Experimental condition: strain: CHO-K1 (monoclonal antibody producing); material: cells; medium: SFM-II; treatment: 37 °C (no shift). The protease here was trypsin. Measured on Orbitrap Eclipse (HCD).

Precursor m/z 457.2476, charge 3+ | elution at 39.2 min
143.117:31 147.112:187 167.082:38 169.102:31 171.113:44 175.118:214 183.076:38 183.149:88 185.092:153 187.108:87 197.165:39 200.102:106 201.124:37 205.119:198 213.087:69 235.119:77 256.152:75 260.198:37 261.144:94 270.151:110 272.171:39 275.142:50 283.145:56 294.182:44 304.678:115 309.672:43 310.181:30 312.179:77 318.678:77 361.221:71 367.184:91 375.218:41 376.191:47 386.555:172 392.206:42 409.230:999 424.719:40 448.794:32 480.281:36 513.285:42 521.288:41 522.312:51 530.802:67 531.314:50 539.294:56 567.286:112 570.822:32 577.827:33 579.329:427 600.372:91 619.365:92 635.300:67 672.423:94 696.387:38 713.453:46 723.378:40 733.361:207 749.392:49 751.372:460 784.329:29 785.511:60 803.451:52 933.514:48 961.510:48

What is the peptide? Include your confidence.
1. [Gln->pyro-Glu]-QTPTRPSPLPHR [0.99]

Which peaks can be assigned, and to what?
409.230 [y(3)+] | 751.372 [b(7)+] | 579.329 [y(10)++] | 175.118 [y(1)+] | 733.361 [b(7)-H2O+] | 205.119 [y(3)++] | 386.555 [y(10)+++] | 185.092 [a(2)+] | 567.286 [b(5)+] | 619.365 [y(5)+] | 367.184 [b(7)-H2O++] | 312.179 [y(2)+] | 235.119 [int(PH)] | 213.087 [b(2)+] | 530.802 [y(9)++] | 539.294 [a(5)+] | 803.451 [y(7)+] | 522.312 [y(4)+] | 275.142 [b(5)-H2O++] | 933.514 [a(9)+] | 961.510 [b(9)+] | 376.191 [b(7)++] | 392.206 [y(3)-NH3+] | 424.719 [b(8)++] | 723.378 [a(7)+] | 480.281 [y(8)++] | 570.822 [y(10)-NH3++] | 310.181 [y(5)++]